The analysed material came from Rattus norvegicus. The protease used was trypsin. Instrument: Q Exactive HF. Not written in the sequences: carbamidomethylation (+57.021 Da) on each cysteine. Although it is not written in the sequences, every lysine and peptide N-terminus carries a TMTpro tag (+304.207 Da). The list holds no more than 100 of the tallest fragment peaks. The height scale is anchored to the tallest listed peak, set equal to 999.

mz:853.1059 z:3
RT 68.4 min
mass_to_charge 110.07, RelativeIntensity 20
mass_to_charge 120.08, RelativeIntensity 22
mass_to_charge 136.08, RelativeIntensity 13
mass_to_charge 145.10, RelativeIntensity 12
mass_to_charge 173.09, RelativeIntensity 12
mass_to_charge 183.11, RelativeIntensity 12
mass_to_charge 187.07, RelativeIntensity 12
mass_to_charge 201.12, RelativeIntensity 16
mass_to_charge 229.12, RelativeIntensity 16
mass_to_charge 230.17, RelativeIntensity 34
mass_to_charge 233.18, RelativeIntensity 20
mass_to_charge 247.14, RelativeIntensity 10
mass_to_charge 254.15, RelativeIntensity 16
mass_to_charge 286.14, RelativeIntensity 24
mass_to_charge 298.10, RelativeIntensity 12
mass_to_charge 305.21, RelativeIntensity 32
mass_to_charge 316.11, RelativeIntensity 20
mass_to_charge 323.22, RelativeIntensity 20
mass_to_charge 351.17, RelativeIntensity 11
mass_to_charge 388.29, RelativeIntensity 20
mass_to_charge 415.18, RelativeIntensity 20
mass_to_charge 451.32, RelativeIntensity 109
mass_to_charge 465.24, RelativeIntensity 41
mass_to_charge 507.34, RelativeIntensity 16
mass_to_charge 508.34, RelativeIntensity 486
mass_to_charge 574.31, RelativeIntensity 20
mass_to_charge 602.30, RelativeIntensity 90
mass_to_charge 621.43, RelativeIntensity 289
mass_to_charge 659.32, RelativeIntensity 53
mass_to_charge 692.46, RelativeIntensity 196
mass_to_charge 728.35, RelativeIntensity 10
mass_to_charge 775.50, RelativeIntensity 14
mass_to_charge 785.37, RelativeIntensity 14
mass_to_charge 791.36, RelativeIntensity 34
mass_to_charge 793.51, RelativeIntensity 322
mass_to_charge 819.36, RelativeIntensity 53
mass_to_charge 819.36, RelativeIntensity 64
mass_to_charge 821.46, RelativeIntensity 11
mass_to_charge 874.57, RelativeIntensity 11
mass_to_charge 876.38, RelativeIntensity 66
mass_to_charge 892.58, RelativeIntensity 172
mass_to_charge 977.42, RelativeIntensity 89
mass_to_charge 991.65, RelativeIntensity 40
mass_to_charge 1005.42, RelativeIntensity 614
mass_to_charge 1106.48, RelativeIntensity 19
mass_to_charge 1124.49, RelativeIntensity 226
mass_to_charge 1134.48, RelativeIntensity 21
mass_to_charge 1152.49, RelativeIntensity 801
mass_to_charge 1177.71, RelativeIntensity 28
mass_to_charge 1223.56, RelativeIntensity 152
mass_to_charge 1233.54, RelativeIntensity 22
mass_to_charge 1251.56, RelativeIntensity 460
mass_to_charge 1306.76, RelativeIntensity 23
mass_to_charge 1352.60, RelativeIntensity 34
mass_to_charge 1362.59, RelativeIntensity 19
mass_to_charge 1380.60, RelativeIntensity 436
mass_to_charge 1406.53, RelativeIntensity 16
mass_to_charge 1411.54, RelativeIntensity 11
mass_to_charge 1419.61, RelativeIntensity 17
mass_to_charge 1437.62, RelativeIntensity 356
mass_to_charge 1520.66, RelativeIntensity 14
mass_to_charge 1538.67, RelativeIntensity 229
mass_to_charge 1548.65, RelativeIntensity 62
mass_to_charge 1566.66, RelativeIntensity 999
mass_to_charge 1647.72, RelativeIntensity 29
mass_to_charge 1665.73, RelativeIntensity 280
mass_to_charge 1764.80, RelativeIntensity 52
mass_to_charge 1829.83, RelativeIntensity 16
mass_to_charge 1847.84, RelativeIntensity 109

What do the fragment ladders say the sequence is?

Neutral mass 2556.296 Da (precursor m/z 853.1059, 3+).

y series, C-terminal end first, starting from the mass of water plus a proton (19.018):
y1 451.32: +432.30 = K(+304.21)
y2 508.34: +57.02 = G
y3 621.43: +113.09 = L/I
y4 692.46: +71.03 = A
y5 793.51: +101.05 = T
y6 892.58: +99.07 = V
y7 991.65: +99.07 = V
y(n) 1177.71: +186.06 = a mass that would fit W, or A + D, or E + G
y(n) 1306.76: +129.05 = E
Intact peptide (MH+) less the final y ion: 1250.54 = an unresolved gap

b-ion ladder, read starting at the N-terminus, from a single proton (1.007):
b1 465.24: +464.23 = C(+57.02) with the terminal +304.21
b2 602.30: +137.06 = H
b3 659.32: +57.02 = G
b4 819.36: +160.04 = C(+57.02)
b5 876.38: +57.02 = G
b6 1005.42: +129.04 = E
b7 1152.49: +147.07 = F
b8 1251.56: +99.07 = V
b9 1380.60: +129.04 = E
b10 1437.62: +57.02 = G
b11 1566.66: +129.04 = E
b12 1665.73: +99.07 = V
b13 1764.80: +99.07 = V

The matched peptide reads CHGCGEFVEGEVVTALGK and has a calculated mass of 2556.296 Da. The steps do not tell L from I, so the letters chosen there are not shown by the ladders.

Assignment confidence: confident
Interpreted peaks: 1566.66 b11 | 1152.49 b7 | 1005.42 b6 | 508.34 y2 | 1251.56 b8 | 1380.60 b9 | 1437.62 b10 | 793.51 y5 | 621.43 y3 | 1665.73 b12 | 1538.67 a11 | 1124.49 a7 | 692.46 y4 | 892.58 y6 | 1223.56 a8 | 451.32 y1 | 1847.84 b14-H2O | 602.30 b2 | 977.42 a6 | 876.38 b5 | 1548.65 b11-H2O | 659.32 b3 | 819.36 b4 | 1764.80 b13 | 465.24 b1 | 991.65 y7 | 1352.60 a9 | 791.36 a4 | 305.21 tag ion | 1647.72 b12-H2O | 1177.71 y9 | 286.14 internal VEG | 1306.76 y10 | 120.08 imm(F) | 1233.54 b8-H2O | 1134.48 b7-H2O | 110.07 imm(H) | 574.31 a2 | 415.18 internal VEGE | 316.11 internal EGE | 1362.59 b9-H2O | 1419.61 b10-H2O | 201.12 internal VT | 229.12 internal VE | 775.50 y5-H2O | 173.09 internal TA | 145.10 internal TA-CO | 298.10 internal EGE-H2O | 183.11 internal VT-H2O | 187.07 internal GE | 874.57 y6-H2O | 247.14 internal FV